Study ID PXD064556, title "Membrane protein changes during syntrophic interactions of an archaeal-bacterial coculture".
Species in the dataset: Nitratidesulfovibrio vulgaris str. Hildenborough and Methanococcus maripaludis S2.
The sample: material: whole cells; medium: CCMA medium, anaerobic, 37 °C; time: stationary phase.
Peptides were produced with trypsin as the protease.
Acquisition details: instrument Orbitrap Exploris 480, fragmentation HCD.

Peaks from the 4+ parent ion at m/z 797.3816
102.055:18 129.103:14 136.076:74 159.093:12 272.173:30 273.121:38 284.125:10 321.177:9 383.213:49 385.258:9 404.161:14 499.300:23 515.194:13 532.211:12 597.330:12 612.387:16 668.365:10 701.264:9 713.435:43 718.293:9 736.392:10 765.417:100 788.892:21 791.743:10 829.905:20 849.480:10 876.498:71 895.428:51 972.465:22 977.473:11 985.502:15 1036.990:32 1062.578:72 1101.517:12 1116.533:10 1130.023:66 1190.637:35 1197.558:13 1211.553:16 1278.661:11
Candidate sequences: {"WAEAMREISGRLEEMPGEEGYPAYLSSK": "90%"}
Chemical formula: C139H212N36O46S2
Calculated monoisotopic mass: 3185.4798 Da
Error: +5.5 ppm
Share of listed intensity explained: 53%
Cleavages seen: 10 of 27
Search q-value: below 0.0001
Protein match: A-type ATP synthase subunit A (atpA, Q6LYE7)
Protein positions: 334-361
Organism: Methanococcus maripaludis
Precursor neutral mass: 3185.497 Da
Peak labels: 321.177 y3, 597.330 y5, 668.365 y6, 765.417 y7, 383.213 y7++, 985.502 y9, 829.905 b14++, 895.428 b15++, 972.465 b17++, 1036.990 b18++, 1101.517 b19++, 1130.023 b20++, 1211.553 b21++, 129.103 y1-H2O, 284.125 internal PGE, 102.055 immonium E, 136.076 immonium Y, 159.093 immonium W
Probably mixed in: TGNMQWYTINLPR, charge 2, m/z 797.40; its peaks: 272.173 y2, 273.121 b3, 385.258 y3, 404.161 b4, 499.300 y4, 612.387 y5, 713.435 y6, 876.498 y7, 1062.578 y8, 1190.637 y9